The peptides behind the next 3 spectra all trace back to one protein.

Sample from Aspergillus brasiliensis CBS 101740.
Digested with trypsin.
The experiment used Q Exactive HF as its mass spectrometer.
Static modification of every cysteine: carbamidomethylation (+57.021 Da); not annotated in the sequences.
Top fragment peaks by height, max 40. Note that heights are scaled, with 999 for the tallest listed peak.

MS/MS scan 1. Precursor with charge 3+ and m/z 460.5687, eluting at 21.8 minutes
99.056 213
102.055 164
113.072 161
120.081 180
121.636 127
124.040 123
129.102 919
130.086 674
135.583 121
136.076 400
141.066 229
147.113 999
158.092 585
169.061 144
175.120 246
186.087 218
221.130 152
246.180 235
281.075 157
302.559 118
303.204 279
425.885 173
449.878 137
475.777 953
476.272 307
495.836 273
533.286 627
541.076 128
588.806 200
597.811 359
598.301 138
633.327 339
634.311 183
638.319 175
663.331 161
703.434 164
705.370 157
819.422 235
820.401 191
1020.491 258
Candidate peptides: {"NAEDLRNTYGVK": "99%"}
Peak identities:
99.056 213 ?
102.055 164 imm E
113.072 161 ?
120.081 180 ?
121.636 127 ?
124.040 123 ?
129.102 919 y1-H2O+
130.086 674 y1-NH3+
135.583 121 ?
136.076 400 imm Y
141.066 229 ?
147.113 999 y1+
158.092 585 a2+
169.061 144 b2-NH3+
175.120 246 ?
186.087 218 b2+
221.130 152 ?
246.180 235 y2+
281.075 157 ?
302.559 118 ?
303.204 279 y3+
425.885 173 ?
449.878 137 ?
475.777 953 y8++
476.272 307 ?
495.836 273 ?
533.286 627 y9++
541.076 128 ?
588.806 200 y10-H2O++
597.811 359 y10++
598.301 138 ?
633.327 339 y11++
634.311 183 ?
638.319 175 ?
663.331 161 ?
703.434 164 ?
705.370 157 ?
819.422 235 ?
820.401 191 ?
1020.491 258 ?

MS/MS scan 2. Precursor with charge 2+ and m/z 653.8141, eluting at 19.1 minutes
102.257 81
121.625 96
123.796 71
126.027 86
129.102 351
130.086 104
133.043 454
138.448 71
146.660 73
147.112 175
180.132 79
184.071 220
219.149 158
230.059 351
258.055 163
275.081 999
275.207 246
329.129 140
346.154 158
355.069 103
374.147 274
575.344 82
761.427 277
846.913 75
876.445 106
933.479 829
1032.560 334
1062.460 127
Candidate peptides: {"CNVGDWNSVKK": "99%"}
Peak identities:
102.257 81 ?
121.625 96 ?
123.796 71 ?
126.027 86 ?
129.102 351 y1-H2O+
130.086 104 y1-NH3+
133.043 454 a1+
138.448 71 ?
146.660 73 ?
147.112 175 y1+
180.132 79 ?
184.071 220 ?
219.149 158 ?
230.059 351 ?
258.055 163 b2-NH3+
275.081 999 b2+
275.207 246 y2+
329.129 140 ?
346.154 158 a3+
355.069 103 ?
374.147 274 b3+
575.344 82 y5+
761.427 277 y6+
846.913 75 ?
876.445 106 y7+
933.479 829 y8+
1032.560 334 y9+
1062.460 127 ?

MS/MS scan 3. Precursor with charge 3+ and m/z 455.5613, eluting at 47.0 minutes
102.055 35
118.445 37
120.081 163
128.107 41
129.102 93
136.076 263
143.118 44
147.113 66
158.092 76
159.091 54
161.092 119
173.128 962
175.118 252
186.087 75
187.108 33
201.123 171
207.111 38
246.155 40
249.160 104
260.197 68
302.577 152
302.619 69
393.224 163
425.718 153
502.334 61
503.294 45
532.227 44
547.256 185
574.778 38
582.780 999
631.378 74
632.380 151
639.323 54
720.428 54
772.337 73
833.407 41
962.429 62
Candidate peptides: {"SLANEWRDFAR": "99%"}
Peak identities:
102.055 35 imm E
118.445 37 ?
120.081 163 imm F
128.107 41 ?
129.102 93 ?
136.076 263 ?
143.118 44 ?
147.113 66 ?
158.092 76 y1-NH3+
159.091 54 imm W
161.092 119 ?
173.128 962 a2+
175.118 252 y1+
186.087 75 int. AN
187.108 33 ?
201.123 171 b2+
207.111 38 ?
246.155 40 y2+
249.160 104 ?
260.197 68 ?
302.577 152 ?
302.619 69 ?
393.224 163 y3+
425.718 153 y6++
502.334 61 ?
503.294 45 ?
532.227 44 ?
547.256 185 y8++
574.778 38 ?
582.780 999 y9++
631.378 74 ?
632.380 151 ?
639.323 54 y10++
720.428 54 ?
772.337 73 ?
833.407 41 y6-NH3+
962.429 62 ?

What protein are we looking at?
L-xylulose reductase (ASPBRDRAFT_46084, A0A1L9UB81).

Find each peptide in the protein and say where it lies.
NAEDLRNTYGVK (101-112), CNVGDWNSVKK (118-128), SLANEWRDFAR (226-236).

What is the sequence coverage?
Of the 305 residues in the protein, the peptides cover 34, or 11%.